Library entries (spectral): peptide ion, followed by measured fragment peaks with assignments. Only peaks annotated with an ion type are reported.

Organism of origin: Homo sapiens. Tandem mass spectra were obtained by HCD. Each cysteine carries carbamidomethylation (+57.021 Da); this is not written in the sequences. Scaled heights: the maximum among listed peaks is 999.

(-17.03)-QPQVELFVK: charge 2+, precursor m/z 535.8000
337.150 <999> "b3"
635.376 <501> "y5"
209.092 <342> "b2"
147.113 <286> "y1"
393.249 <280> "y3"
506.333 <268> "y4"
246.181 <231> "y2"
181.097 <231> "a2"
734.443 <226> "y6"
422.749 <167> "y7-H2O(2+)"
408.224 <162> "a4"
436.219 <144> "b4"
845.477 <135> "y7-NH3"
120.081 <133> "imm(F)"
390.203 <128> "int. ELF"
130.086 <125> "y1-NH3"
129.102 <121> "y1-H2O"
565.261 <103> "b5"
200.139 <100> "int. QV-CO"
191.082 <97> "b2-H2O"
617.369 <93> "y5-H2O"
243.133 <85> "int. EL"
862.505 <82> "y7"
342.201 <73> "int. VEL"
261.160 <56> "int. LF"
211.107 <54> "int. VE-H2O"
489.271 <49> "int. VELF"
228.134 <46> "int. QV"
372.191 <46> "int. ELF-H2O"
678.347 <43> "b6"
320.122 <40> "b3-NH3"
229.118 <39> "int. VE"
Estimated confidence: very strong, 99%

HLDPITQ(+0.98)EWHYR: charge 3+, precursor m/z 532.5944
110.072 <999> "imm(H)"
475.243 <589> "y3"
1020.455 <573> "y7"
661.322 <525> "y4"
366.178 <481> "b3"
790.362 <425> "y5"
463.230 <395> "b4"
251.150 <386> "b2"
223.156 <346> "a2"
348.167 <336> "b3-H2O"
919.407 <320> "y6"
338.183 <298> "y2"
159.092 <260> "imm(W)"
576.314 <248> "b5"
175.119 <224> "y1"
183.150 <171> "int. PI-CO"
615.800 <167> "y9(2+)"
659.355 <159> "b6-H2O"
136.076 <149> "imm(Y)"
935.452 <137> "b8"
806.408 <105> "b7"
558.298 <97> "b5-H2O"
510.730 <95> "y7(2+)"
231.098 <92> "int. TQ(+0.98)"
213.087 <89> "int. DP"
1133.531 <89> "y8"
322.650 <86> "y4-NH3(2+)"
185.093 <83> "int. DP-CO"
331.163 <82> "y4(2+)"
451.202 <81> "y6-H2O(2+)"
901.388 <80> "y6-H2O"
238.123 <79> "y3(2+)"
386.681 <75> "y5-H2O(2+)"
330.182 <70> "b6-H2O(2+)"
772.351 <70> "y5-H2O"
673.314 <69> "y10(2+)"
211.144 <62> "int. PI"
1002.438 <60> "y7-H2O"
548.320 <59> "a5"
326.172 <58> "int. LDP"
Estimated confidence: very strong, 99%

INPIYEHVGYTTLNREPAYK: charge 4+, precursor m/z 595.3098
136.076 <999> "imm(Y)"
129.103 <900> "y1-H2O"
228.134 <719> "b2"
478.267 <656> "y4"
824.930 <581> "y14(2+)"
147.113 <553> "y1"
130.086 <518> "y1-NH3"
110.071 <493> "imm(H)"
1412.714 <460> "y12"
756.395 <382> "y13(2+)"
211.108 <247> "b2-NH3"
430.174 <235> "int. YEH"
706.858 <220> "y12(2+)"
310.177 <193> "y2"
889.451 <190> "y15(2+)"
503.251 <180> "int. PIYE"
640.311 <163> "int. PIYEH"
990.544 <152> "y8"
685.361 <138> "y17(3+)"
374.211 <122> "int. PIY"
529.243 <118> "int. YEHV"
332.164 <115> "int. PAY"
366.179 <105> "int. EHV"
Estimated confidence: very strong, 99%